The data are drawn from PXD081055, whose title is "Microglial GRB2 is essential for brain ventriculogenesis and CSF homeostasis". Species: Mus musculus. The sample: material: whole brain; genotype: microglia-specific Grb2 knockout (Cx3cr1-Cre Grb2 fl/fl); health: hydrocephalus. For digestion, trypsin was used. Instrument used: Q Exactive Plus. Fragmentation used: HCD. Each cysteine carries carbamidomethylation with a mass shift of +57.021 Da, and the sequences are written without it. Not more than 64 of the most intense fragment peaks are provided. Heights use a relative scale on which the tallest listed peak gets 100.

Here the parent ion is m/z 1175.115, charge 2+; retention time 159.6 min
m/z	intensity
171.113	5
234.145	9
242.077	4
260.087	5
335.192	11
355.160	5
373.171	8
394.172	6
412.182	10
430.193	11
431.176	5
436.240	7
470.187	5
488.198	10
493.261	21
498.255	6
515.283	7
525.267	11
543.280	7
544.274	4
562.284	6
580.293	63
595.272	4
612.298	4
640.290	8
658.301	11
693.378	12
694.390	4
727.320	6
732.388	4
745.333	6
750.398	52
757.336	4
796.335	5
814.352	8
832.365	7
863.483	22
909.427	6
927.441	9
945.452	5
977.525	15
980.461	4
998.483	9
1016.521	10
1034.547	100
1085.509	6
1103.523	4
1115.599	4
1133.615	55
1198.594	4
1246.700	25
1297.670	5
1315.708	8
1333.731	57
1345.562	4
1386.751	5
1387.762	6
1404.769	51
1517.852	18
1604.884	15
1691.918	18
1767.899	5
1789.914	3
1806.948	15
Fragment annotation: {"b2": 171.113, "y2": 234.145, "int. GSD-H2O": 242.077, "int. GSD": 260.087, "y3": 335.192, "int. LGSD": 373.171, "b5-H2O": 412.182, "b5": 430.193, "int. SDLD": 431.176, "y4": 436.240, "y5": 493.261, "a6": 515.283, "b6-H2O": 525.267, "b6": 543.280, "y6-H2O": 562.284, "y6": 580.293, "b7-H2O": 640.290, "b7": 658.301, "y7": 693.378, "b8-H2O": 727.320, "y8-H2O": 732.388, "b8": 745.333, "y8": 750.398, "b9-H2O": 814.352, "b9": 832.365, "y9": 863.483, "b10-H2O": 927.441, "b10": 945.452, "y10": 977.525, "b11-H2O": 998.483, "y11": 1034.547, "b12-H2O": 1085.509, "b12": 1103.523, "y12-H2O": 1115.599, "y12": 1133.615, "b13-H2O": 1198.594, "y13": 1246.700, "b14-H2O": 1297.670, "y14": 1333.731, "y15-H2O": 1386.751, "y15-H2O M+1": 1387.762, "y15": 1404.769, "y16": 1517.852, "y17": 1604.884, "y18": 1691.918, "y19-NH3": 1789.914, "y19": 1806.948}
Sequence: GLGSDLDSSLASLVGNLGISGTTSK (0.99)
Modified residues: none
Chemical formula: C98H169N27O39
Matched intensity: 89%
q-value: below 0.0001
Protein: Clathrin coat assembly protein AP180 (Snap91, Q61548)
Species: Mus musculus
Precursor neutral mass: 2348.215 Da
Residues the ladder does not order: G1-L2, G3-D5, S24-K25